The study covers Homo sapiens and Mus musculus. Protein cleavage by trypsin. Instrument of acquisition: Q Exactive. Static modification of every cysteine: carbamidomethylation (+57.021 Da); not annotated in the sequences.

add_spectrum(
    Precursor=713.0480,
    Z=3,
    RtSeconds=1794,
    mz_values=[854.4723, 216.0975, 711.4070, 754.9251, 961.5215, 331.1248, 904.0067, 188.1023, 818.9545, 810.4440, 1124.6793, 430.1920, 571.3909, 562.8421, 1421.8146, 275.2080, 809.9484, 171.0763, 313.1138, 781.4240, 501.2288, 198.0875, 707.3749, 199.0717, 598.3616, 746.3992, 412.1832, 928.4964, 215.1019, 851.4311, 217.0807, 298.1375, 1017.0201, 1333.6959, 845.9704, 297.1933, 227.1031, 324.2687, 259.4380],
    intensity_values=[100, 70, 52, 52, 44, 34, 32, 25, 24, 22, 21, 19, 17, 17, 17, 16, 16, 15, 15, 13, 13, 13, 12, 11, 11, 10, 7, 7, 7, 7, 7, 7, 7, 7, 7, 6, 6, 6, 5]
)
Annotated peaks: 275.2080 -> y2 +KK, 571.3909 -> y5 +PAK, 1124.6793 -> y10, 562.8421 -> y10^2, 598.3616 -> y11^2 +A, 1421.8146 -> y13 +PE, 711.4070 -> y13^2, 754.9251 -> y14^2 +S, 818.9545 -> y15^2 +Q, 854.4723 -> y16^2 +A, 904.0067 -> y17^2 +V, 961.5215 -> y18^2 +D, 216.0975 -> b2 +NT, 331.1248 -> b3 +D, 430.1920 -> b4 +V, 501.2288 -> b5 +A, 809.9484 -> y15-18^2, 810.4440 -> y15-17^2, 198.0875 -> b2-18, 199.0717 -> b2-17, 313.1138 -> b3-18, 412.1832 -> b4-18, 188.1023 -> a2, 707.3749 -> prec-17^3, 215.1019 -> internal-DV, 217.0807 -> internal-TD, 227.1031 -> internal-PE, 297.1933 -> internal-APK, 298.1375 -> internal-PEA
Ranking:
* NTDVAQSPEAPKQEAPAKKK 99%
Mods: none
Intensity explained: 89%
Cleavages seen: 10 of 19
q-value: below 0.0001
Precursor neutral mass: 2136.122 Da